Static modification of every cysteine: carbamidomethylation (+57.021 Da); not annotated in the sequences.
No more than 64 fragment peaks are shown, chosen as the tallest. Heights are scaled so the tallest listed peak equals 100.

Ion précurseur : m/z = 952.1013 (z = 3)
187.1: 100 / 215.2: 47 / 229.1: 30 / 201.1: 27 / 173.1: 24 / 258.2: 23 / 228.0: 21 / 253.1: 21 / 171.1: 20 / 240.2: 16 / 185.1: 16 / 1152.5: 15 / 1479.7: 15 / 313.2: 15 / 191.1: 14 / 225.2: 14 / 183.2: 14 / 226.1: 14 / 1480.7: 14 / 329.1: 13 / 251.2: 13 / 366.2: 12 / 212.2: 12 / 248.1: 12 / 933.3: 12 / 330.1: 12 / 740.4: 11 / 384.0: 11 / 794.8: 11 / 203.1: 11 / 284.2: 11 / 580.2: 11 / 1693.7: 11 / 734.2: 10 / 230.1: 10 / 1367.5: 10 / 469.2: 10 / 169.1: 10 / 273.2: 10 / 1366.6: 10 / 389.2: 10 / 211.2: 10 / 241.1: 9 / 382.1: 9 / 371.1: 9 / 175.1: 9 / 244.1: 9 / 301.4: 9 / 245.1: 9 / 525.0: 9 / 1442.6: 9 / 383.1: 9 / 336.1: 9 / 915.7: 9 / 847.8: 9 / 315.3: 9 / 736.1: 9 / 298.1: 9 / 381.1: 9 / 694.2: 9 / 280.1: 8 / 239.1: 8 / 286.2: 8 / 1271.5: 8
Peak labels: none made
Best match: no reliable match
Neutral mass: 2853.282 Da

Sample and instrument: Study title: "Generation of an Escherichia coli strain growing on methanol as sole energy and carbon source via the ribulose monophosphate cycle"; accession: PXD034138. Sample source (organism): Escherichia coli. The digesting enzyme was trypsin. Acquired on Orbitrap Fusion Lumos. Fragment masses are of low resolution, good to about 0.5 m/z.